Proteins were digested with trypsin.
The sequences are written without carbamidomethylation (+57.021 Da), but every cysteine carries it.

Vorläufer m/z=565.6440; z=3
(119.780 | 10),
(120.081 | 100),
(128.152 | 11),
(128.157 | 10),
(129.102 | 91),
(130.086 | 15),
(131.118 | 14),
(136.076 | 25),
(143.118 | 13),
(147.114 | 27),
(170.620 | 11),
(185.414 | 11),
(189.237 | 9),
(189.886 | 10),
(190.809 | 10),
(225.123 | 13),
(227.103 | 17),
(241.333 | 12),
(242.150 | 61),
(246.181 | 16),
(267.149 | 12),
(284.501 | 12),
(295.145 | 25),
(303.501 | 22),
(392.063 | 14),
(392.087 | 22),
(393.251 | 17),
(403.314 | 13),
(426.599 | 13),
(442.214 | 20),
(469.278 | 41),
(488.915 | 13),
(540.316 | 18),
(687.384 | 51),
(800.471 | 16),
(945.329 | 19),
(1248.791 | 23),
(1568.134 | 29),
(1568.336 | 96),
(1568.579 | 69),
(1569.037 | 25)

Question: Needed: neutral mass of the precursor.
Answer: It comes to 1693.910 Da, via (m/z − 1.00728) × 3.

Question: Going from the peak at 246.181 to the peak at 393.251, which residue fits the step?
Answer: The peaks are 147.070 apart, matching phenylalanine (F) with residue mass 147.068.

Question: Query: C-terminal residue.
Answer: Lysine, i.e. K.

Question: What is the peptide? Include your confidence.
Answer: IQLNPEEALFFFVK (0.99)

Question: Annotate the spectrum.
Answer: 147.11 [y1] | 246.18 [y2] | 393.25 [y3] | 540.32 [y4] | 687.38 [y5] | 800.47 [y6] | 242.15 [b2] | 469.28 [b4] | 129.10 [y1-H2O] | 130.09 [y1-NH3] | 225.12 [b2-NH3] | 442.21 [internal FFF] | 120.08 [imm(F)]

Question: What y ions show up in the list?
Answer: y1, y2, y3, y4, y5 and y6.

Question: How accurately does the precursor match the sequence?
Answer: Error in ppm: +1.3 (calculated m/z 565.6433).

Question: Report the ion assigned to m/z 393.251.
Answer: At m/z 393.251: y3, corresponding to the last 3 residues (FVK), charge 1+.